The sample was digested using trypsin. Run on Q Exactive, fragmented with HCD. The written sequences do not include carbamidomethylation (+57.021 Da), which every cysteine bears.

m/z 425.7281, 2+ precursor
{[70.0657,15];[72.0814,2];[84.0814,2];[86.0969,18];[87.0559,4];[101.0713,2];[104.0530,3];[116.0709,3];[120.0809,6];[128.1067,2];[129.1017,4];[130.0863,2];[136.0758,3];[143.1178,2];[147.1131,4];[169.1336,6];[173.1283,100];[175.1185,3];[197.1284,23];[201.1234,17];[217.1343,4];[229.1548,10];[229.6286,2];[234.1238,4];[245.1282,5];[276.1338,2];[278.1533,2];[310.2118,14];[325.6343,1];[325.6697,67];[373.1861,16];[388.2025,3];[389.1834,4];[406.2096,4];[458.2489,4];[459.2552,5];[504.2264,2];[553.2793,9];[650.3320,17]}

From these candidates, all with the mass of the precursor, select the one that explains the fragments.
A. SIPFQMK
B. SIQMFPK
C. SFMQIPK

Answer: A
In terms of matched b and y ions, the counts are 7 for A, 4 for B and 1 for C.

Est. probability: 99%
Annotation: 70.0657 imm(P), 84.0814 imm(K-NH3), 86.0969 imm(L/I), 101.0713 imm(Q), 104.0530 imm(M), 120.0809 imm(F), 129.1017 y1-H2O, 130.0863 y1-NH3, 147.1131 y1, 173.1283 a2, 201.1234 b2, 217.1343 internal PF-CO, 245.1282 internal PF, 276.1338 internal FQ, 278.1533 y2, 325.6697 y5++, 373.1861 internal PFQ, 388.2025 y3-H2O, 389.1834 y3-NH3, 406.2096 y3, 504.2264 internal PFQM, 553.2793 y4, 650.3320 y5